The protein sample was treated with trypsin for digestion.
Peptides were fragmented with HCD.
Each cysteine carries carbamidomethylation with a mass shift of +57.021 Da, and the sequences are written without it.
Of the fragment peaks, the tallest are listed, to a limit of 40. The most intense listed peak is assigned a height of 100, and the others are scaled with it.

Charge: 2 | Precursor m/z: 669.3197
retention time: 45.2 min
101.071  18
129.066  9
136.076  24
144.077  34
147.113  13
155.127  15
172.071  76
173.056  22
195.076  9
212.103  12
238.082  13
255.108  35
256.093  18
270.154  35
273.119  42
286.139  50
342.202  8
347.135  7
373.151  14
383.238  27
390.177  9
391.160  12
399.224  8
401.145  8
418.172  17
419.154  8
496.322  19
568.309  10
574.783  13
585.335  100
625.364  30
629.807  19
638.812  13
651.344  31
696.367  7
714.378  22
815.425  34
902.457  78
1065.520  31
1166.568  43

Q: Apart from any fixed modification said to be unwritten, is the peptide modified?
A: Yes, as follows: carbamylation on the N-terminus.

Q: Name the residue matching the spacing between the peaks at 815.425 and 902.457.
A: Gap: 87.032 | Match: serine (S) | Residue mass: 87.032

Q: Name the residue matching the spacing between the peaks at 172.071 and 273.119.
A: Measured gap 101.048 versus residue mass 101.048: a match to threonine (T).

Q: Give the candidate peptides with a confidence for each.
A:
- (carb)-QTYSTEPNNLK (0.99)

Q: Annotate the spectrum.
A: 101.071 = immonium Q; 136.076 = immonium Y; 144.077 = a1; 147.113 = y1; 172.071 = b1; 212.103 = int. PN; 255.108 = b2-18; 256.093 = b2-17; 273.119 = b2; 418.172 = b3-18; 419.154 = b3-17; 568.309 = y5-17; 574.783 = y10-18^2; 585.335 = y5; 696.367 = y6-18; 714.378 = y6; 815.425 = y7; 902.457 = y8; 1065.520 = y9; 1166.568 = y10

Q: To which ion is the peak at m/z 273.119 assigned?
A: The m/z 273.119 peak is b2, meaning the first 2 residues (QT), charge 1+.

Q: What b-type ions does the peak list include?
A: b1 and b2.

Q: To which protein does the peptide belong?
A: Large ribosomal subunit protein eL28 (RPL28, P46779), residues 23 to 33.

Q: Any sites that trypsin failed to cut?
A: Zero missed sites.